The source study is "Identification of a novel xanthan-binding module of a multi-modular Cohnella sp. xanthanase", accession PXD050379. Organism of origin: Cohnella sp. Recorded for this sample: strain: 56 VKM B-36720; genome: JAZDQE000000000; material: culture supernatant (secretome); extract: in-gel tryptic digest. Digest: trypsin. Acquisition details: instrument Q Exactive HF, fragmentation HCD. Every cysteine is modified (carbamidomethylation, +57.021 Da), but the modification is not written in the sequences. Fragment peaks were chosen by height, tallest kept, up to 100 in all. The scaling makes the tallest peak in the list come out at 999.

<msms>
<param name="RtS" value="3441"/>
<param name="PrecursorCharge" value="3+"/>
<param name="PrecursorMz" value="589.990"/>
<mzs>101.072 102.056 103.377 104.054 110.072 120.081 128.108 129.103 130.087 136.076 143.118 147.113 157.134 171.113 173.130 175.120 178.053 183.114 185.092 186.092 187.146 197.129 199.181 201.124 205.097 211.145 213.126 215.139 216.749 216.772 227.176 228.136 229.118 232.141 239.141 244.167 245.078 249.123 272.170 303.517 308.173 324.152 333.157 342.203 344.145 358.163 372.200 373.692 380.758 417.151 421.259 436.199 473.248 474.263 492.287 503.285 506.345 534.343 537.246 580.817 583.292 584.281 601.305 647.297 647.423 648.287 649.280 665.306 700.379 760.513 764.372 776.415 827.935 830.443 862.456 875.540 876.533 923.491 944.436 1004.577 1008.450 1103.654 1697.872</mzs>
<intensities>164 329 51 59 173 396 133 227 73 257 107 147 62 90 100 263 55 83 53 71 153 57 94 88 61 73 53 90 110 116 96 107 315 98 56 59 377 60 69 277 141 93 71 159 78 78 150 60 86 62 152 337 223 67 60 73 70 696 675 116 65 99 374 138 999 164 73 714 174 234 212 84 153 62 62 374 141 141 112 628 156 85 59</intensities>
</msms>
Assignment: HGLLLILDEVQTGM(ox)GR, 99%
Formula: C76H130N22O24S
Calculated monoisotopic mass: 1766.9349 Da
Matched intensity: 68%
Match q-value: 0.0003
Protein match: Acetylornithine aminotransferase (argD, A0ABT6TVM3)
Location: 206-221
Observed mass: 1766.948 Da
Residues whose order the peaks leave open: H1-L3, G13-M14
Interpreted peaks:
Imm-Q	101.072
Imm-E	102.056
Imm-M	104.054
Imm-H	110.072
internal GL-CO	143.118
internal GL	171.113
y1	175.120
internal LL-CO	199.181
internal LD-CO	201.124
internal LL	227.176
internal VQ	228.136
internal LD	229.118
y2	232.141
internal DE	245.078
b3	308.173
y6-H2O(2+)	324.152
y6(2+)	333.157
internal ILD	342.203
internal DEV	344.145
internal LDE	358.163
y4-CH4SO	372.200
b7(2+)	380.758
b4	421.259
y4	436.199
y5-CH4SO	473.248
a5	506.345
b5	534.343
y5	537.246
y6-CH4SO	601.305
y6-H2O	647.297
b6	647.423
y6-NH3	648.287
y6	665.306
y7-CH4SO	700.379
b7	760.513
y7	764.372
b8	875.540
b9	1004.577
y9	1008.450
b10	1103.654